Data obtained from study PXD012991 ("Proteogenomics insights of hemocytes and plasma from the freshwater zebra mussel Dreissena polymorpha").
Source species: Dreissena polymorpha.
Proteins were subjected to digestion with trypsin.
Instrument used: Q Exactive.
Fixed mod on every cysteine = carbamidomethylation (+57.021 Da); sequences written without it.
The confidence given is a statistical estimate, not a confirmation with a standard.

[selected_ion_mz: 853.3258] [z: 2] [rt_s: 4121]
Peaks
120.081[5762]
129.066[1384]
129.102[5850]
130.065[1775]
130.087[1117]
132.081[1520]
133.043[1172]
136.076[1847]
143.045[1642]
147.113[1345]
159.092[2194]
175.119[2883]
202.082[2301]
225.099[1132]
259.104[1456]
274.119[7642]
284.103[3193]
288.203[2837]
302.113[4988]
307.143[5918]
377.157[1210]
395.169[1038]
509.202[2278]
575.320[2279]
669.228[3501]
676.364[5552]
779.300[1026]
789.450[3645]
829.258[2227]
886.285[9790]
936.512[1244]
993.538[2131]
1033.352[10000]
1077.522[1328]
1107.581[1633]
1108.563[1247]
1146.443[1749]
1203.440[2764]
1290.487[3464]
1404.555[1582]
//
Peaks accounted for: imm. F = 120.081, y1-18 = 129.102, y1-17 = 130.087, imm. C(cam) = 133.043, y1 = 147.113, imm. W = 159.092, internal NS = 202.082, internal NSG = 259.104, a2 = 274.119, b2-18 = 284.103, b2 = 302.113, y2 = 307.143, y4 = 509.202, y5 = 669.228, y6 = 829.258, y7 = 886.285, y8 = 1033.352, y9 = 1146.443, y11 = 1290.487
Peptide candidates:
1. DWNSGLFGCCSDCK | 99%
PTMs: only the fixed ones; Chemical formula: C69H100N20O25S3; Calculated mass: 1704.6331 Da; Explained intensity: 65%; Backbone bonds with an ion: 10 of 13; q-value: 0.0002; Observed mass: 1704.637 Da; Order taken from the database: D1-W2, S4-G5, S11-D12